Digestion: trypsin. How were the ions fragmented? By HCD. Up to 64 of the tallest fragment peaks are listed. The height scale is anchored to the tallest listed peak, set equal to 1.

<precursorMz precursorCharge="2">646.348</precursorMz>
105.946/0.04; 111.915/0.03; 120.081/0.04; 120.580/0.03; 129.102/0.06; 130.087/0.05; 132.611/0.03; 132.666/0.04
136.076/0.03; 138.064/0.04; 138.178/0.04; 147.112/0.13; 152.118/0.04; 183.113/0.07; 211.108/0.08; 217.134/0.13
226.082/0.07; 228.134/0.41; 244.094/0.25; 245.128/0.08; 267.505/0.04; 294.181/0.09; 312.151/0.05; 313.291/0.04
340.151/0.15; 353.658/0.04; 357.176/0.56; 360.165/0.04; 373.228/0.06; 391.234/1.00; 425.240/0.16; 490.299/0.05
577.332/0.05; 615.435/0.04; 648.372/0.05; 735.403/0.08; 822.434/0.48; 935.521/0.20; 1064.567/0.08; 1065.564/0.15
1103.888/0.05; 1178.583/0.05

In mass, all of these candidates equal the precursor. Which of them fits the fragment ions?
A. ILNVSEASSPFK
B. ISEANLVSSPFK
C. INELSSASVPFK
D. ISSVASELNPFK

Select C (INELSSASVPFK). For the b and y ions, the match counts are 4 for A, 4 for B, 12 for C and 4 for D.

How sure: very strong, 99%
Fragment ions:
147.112	y1
294.181	y2
391.234	y3
490.299	y4
577.332	y5
648.372	y6
735.403	y7
822.434	y8
935.521	y9
1064.567	y10
228.134	b2
357.176	b3
129.102	y1-H2O
130.087	y1-NH3
211.108	b2-NH3
340.151	b3-NH3
217.134	int(PF-CO)
226.082	int(NE-H2O)
244.094	int(NE)
245.128	int(PF)
120.081	immonium F